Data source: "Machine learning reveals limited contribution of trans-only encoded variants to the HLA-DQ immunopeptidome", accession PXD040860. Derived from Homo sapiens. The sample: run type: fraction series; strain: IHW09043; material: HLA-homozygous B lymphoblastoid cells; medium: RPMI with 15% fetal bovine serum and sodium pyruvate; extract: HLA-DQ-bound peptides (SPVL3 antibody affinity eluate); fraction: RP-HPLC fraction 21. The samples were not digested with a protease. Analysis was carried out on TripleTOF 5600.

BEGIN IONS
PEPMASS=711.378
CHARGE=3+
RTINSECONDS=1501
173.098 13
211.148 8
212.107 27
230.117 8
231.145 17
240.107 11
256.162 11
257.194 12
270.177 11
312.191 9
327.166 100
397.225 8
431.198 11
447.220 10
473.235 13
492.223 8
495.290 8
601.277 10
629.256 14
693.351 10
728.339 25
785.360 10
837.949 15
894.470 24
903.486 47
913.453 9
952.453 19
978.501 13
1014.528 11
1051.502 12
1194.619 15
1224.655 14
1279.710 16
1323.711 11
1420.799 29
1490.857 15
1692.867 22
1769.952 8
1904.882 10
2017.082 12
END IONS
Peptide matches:
1) SGEAFHVGKTPIVGQPSIPGGP (90%)
Modified residues: none
Chemical formula: C96H150N26O29
Calculated mass: 2131.1062 Da
Bond coverage: 10 of 21
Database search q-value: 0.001
Protein: Alpha-2-HS-glycoprotein (AHSG, P12763)
Taxon: Bos taurus
Order not fixed by the main ion series: S1-H6, T10-I12, G14-S17
Labelled peaks: 230.12: y3, 327.17: y4, 629.26: b6, 728.34: b7, 785.36: b8, 913.45: b9, 1224.66: b12, 1323.71: b13, 1692.87: b17, 903.49: b18++, 2017.08: b21, 1769.95: y18-H2O, 1014.53: y21-NH3++, 837.95: b17-H2O++, 894.47: b18-H2O++, 601.28: a6, 312.19: internal-TPI